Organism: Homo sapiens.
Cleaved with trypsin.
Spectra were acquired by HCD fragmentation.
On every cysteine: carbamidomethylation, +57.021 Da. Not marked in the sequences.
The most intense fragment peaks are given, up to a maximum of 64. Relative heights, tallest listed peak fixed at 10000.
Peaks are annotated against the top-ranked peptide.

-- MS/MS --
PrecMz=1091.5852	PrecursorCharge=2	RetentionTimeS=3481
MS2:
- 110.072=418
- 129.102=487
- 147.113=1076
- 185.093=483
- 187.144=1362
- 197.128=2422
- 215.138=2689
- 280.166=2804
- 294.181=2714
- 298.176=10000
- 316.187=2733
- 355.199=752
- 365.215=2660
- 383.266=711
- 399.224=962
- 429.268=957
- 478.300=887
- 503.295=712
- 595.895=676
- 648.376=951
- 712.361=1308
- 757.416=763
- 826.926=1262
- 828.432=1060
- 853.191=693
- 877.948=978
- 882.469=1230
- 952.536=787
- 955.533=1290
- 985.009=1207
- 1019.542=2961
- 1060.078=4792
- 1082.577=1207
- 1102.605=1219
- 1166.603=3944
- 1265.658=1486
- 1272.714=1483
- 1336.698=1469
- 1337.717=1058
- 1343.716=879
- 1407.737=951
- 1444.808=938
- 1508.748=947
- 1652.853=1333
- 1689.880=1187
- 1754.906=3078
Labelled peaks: 110.072 -> imm(H), 129.102 -> y1-H2O+, 147.113 -> y1+, 187.144 -> a2+, 197.128 -> b2-H2O+, 215.138 -> b2+, 294.181 -> y2+, 298.176 -> b3-H2O+, 316.187 -> b3+, 365.215 -> y3+, 429.268 -> b4+, 478.300 -> y4+, 712.361 -> y6+, 757.416 -> b8-H2O+, 826.926 -> y16++, 828.432 -> b9-H2O+, 882.469 -> y8+, 955.533 -> y9-CH4SO+, 1019.542 -> y9+, 1082.577 -> prec-H2O++, 1102.605 -> y10-CH4SO+, 1166.603 -> y10+, 1265.658 -> y11+, 1336.698 -> y12+, 1407.737 -> y13+, 1652.853 -> y16+, 1689.880 -> y17-CH4SO+
Sequence: ITTITGSTAAVFHAVSM[+15.9949]IAFK
Confidence: 99%
Formula: C99H160N24O29S
Precursor error: +2.5 ppm
Intensity explained: 67%
Species: Homo sapiens
Order not fixed by the main ion series: I1-T2, G6-T8, A14-V15, S16-M17